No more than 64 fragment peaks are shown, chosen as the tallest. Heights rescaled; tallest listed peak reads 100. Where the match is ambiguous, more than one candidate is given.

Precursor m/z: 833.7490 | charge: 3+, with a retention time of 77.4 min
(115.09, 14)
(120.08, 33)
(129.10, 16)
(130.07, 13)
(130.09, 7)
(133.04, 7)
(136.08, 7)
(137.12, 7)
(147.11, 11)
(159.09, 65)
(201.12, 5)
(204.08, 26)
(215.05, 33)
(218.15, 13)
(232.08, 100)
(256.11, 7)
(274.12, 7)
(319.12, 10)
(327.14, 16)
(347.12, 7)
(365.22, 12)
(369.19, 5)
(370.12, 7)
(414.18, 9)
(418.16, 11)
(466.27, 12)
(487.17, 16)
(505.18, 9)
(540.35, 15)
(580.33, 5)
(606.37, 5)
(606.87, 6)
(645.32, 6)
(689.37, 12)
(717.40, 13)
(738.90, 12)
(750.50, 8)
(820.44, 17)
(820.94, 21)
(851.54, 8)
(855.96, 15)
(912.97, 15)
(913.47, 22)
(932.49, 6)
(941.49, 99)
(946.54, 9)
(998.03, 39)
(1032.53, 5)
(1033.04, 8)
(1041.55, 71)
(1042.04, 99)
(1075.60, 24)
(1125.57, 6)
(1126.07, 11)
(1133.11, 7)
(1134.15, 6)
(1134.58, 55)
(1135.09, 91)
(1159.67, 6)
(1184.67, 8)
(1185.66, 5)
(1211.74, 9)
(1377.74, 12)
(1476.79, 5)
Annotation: 120.08 Imm-F, 129.10 y1-H2O, 130.09 y1-NH3, 133.04 Imm-C(cam), 136.08 Imm-Y, 147.11 y1, 159.09 Imm-W, 201.12 y2-NH3, 204.08 a2, 218.15 y2, 232.08 b2, 256.11 internal WS-H2O, 274.12 internal WS, 319.12 internal C(+57.02)W-CO, 347.12 internal C(+57.02)W, 365.22 y3, 418.16 b3, 466.27 y4, 487.17 b4-H2O, 580.33 y11(2+), 689.37 y13(2+), 738.90 y14(2+), 820.44 y15(2+), 820.94 y15(2+) M+1, 855.96 y16(2+), 912.97 y17(2+), 913.47 y17(2+) M+1, 941.49 y18(2+), 946.54 y9, 998.03 y19(2+), 1033.04 y20-NH3(2+), 1041.55 y20(2+), 1042.04 y20(2+) M+1, 1125.57 y21-H2O(2+), 1126.07 y21-NH3(2+), 1134.58 y21(2+), 1135.09 y21(2+) M+1, 1159.67 y11, 1377.74 y13, 1476.79 y14
Sequence: AC(+57.02)WSLGNAYVSMGRPAQALTFAK
Confidence: 0.99
Modifications: carbamidomethylation on C2 | Theoretical neutral mass: 2498.2199 Da | Precursor error: +2.1 ppm | Matched intensity: 80% | Backbone bonds with an ion: 15 of 22 | Taxon: Homo sapiens | Precursor neutral mass: 2498.225 Da | Order taken from the database: A1-C2, S11-M12, G13-R14, P15-L19

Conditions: Derived from Homo sapiens. Sample details: extract: whole proteome; method: triplex SILAC (light/medium/heavy), basic reversed-phase fractionation, Q Exactive; silac mix: light DMSO, medium lenalidomide 1 uM, heavy lenalidomide 10 uM; fraction: 04. Proteins were digested with trypsin. Method used for fragmentation: HCD.